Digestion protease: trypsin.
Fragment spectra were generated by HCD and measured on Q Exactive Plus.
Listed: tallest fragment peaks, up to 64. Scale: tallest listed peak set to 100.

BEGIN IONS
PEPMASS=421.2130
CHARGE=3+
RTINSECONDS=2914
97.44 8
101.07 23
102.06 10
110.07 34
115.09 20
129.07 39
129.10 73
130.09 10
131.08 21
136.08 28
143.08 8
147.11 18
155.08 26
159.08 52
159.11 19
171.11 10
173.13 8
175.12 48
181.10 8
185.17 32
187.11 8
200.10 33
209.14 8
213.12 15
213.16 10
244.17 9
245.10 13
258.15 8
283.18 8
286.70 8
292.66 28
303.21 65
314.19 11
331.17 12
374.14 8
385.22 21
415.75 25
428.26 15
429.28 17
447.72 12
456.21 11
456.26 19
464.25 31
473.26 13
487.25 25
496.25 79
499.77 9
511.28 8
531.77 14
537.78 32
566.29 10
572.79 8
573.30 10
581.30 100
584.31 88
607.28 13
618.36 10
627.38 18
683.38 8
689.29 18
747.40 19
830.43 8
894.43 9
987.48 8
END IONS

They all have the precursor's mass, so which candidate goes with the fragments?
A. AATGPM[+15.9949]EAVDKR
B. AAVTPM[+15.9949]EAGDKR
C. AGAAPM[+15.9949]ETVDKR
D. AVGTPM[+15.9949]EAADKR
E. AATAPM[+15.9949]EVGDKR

C

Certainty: 99%
Assigned peaks: a2 = 101.07, Imm-E = 102.06, b2 = 129.07, y1 = 175.12, b3 = 200.10, y2 = 303.21, int. PM[+15.9949]E = 374.14, y7++ = 447.72, y8-CH4SO++ = 464.25, y8++ = 496.25, y9-CH4SO++ = 499.77, y9++ = 531.77, y5 = 618.36, int. PM[+15.9949]ETVD = 689.29, y6 = 747.40, y7 = 894.43